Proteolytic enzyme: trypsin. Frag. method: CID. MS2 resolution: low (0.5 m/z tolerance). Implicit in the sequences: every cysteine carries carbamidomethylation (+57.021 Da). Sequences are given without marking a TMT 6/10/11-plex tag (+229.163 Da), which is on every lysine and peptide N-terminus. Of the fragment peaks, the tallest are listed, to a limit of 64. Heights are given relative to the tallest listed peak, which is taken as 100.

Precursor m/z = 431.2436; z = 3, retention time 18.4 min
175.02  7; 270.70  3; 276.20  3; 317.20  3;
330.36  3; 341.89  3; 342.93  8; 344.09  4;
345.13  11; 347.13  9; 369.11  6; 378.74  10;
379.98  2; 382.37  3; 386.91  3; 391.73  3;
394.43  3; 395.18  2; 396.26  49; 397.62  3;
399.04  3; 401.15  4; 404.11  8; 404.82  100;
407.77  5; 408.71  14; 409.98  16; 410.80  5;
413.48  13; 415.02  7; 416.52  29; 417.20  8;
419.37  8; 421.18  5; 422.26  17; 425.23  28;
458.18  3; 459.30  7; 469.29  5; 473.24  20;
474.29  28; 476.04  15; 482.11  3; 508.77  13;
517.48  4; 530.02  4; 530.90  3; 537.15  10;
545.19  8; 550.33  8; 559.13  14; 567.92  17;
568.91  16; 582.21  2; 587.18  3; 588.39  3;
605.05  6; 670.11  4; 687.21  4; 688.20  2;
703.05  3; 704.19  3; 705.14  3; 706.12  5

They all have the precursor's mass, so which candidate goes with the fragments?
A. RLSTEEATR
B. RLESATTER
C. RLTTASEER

RLSTEEATR, listed as A.

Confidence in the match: very high, 99%
What each peak is: 175.02 = y1 | 276.20 = y2 | 347.13 = y3 | 408.71 = b5++ | 473.24 = b6++ | 508.77 = b7++ | 550.33 = b8-H2O++